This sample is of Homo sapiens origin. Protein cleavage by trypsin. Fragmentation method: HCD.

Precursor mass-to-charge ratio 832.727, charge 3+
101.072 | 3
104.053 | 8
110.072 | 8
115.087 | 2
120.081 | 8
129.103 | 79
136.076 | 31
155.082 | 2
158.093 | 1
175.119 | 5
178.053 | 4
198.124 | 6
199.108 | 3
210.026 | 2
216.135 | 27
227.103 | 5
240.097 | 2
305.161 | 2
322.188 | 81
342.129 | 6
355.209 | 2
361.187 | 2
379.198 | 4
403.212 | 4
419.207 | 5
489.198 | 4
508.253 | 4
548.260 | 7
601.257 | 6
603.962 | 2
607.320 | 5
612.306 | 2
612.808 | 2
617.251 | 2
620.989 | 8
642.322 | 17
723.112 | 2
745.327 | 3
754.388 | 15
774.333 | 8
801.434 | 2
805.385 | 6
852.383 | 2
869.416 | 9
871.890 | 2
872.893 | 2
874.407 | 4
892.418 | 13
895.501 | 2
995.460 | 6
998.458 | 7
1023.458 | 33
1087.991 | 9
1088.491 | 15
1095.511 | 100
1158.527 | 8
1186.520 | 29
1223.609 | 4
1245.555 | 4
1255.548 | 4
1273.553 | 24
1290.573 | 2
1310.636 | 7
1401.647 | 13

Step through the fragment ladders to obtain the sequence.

In neutral form, the 3+ precursor at m/z 832.727 has a mass of 2495.159 Da.

y ions in order from the C-terminus, measured from water plus a proton (19.018):
y1 175.119: +156.101 = R
y2 322.188: +147.069 = F
y? 508.253: +186.065 = a gap that may be W, or A + D, or E + G (this step gives no order)
y? 607.320: +99.067 = V
y? 754.388: +147.068 = F
y? 869.416: +115.028 = D
y? 998.458: +129.042 = E
y? 1095.511: +97.053 = P
y? 1223.609: +128.098 = K
y? 1310.636: +87.027 = S
Spacing between the final y ion and MH+: 1185.53 = a gap of unknown composition

b series (read from the N-terminus; start 1.007, a proton):
b? 642.322: +641.315 = a gap of unknown composition
b? 805.385: +163.063 = Y
b? 892.418: +87.033 = S
b? 1023.458: +131.040 = M
b? 1186.520: +163.062 = Y
b? 1273.553: +87.033 = S
b? 1401.647: +128.094 = K

Combined: <641.315>YSMYSKPEDFV<186.065>FR. These steps give only the mass of each gap.

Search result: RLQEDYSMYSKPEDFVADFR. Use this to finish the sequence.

641.315 = RLQED (calculated 641.313)
186.065 = AD (calculated 186.064)
Its calculated mass is 2495.143 Da, and the precursor gives 2495.159.

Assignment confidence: near certain
Fragment ions:
ion	m/z
y9	1095.511
y2	322.188
b8	1023.458
imm. Y	136.076
b9	1186.520
int SK	216.135
b10	1273.553
b5	642.322
b18(2+) M+1	1088.491
y6	754.388
b11	1401.647
b7	892.418
y7	869.416
b18(2+)	1087.991
imm. M	104.053
a9	1158.527
imm. F	120.081
y9(2+)	548.260
y11	1310.636
y8	998.458
a8	995.460
b6	805.385
int SK-H2O	198.124
int PED	342.129
y1	175.119
y5	607.320
y3-H2O	419.207
int PE	227.103
y4	508.253
int YSK	379.198
b10-H2O	1255.548
int PEDF	489.198
y10	1223.609
a10	1245.555
b7-H2O	874.407
int PE-CO	199.108
imm. Q	101.072
b14(2+)	871.890
int YSK-H2O	361.187
y7-NH3	852.383
y10(2+) M+1	612.808
y10(2+)	612.306
y2-NH3	305.161
y1-NH3	158.093